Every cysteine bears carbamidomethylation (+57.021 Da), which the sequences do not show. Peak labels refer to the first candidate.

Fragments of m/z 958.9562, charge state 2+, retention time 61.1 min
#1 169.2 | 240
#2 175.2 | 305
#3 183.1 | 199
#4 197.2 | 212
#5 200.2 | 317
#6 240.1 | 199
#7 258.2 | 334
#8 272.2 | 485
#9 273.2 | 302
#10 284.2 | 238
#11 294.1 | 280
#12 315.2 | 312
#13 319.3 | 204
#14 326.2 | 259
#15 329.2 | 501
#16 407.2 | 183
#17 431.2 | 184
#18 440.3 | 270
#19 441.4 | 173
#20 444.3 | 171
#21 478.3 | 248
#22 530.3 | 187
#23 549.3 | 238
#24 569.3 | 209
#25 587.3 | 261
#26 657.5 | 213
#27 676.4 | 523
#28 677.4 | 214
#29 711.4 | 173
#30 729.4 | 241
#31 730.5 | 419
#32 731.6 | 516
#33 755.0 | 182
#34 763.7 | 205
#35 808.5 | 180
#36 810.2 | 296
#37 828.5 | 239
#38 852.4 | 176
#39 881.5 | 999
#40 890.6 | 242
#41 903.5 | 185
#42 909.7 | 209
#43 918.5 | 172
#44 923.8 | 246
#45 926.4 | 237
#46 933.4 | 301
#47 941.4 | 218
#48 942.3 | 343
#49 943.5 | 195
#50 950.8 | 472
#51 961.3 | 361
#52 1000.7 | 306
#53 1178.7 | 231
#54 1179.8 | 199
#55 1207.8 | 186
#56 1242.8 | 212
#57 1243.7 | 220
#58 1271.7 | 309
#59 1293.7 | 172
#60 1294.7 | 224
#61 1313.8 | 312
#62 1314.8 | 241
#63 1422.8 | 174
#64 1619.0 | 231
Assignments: 183.1 b2-17 | 200.2 b2 | 294.1 y2 | 329.2 b3 | 407.2 y3 | 440.3 b4-17 | 478.3 y4 | 549.3 y5 | 569.3 y11-18^2+ | 587.3 b5-17 | 657.5 y13^2+ or b6-18 | 903.5 b9-17 | 926.4 y8 | 950.8 parent-17^2+ | 1242.8 y12 | 1313.8 y13 | 1314.8 y13 M+1 | 1422.8 b14-17
Best hit: QAEQFASGTAVDYAALM(ox)K
P(correct): 0.99
Mods: oxidation on M17
Chemical formula: C83H129N21O29S
Error: -0.4 ppm
Matched intensity: 28%
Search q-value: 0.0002
Protein match: Uncharacterized protein (TGME49_297160, S8F8A4)
Protein positions: 385-402
Taxon: Toxoplasma gondii
Precursor neutral mass: 1915.898 Da
Residues the ladder does not order: Q1-A2, Q4-F5, S7-A10, V11-Y13, M17-K18

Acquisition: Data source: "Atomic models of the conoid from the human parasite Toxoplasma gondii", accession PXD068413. Source species: Toxoplasma gondii. Enzyme: trypsin. Spectra were acquired on Orbitrap Eclipse. The fragment scans are low resolution (about ±0.5 m/z).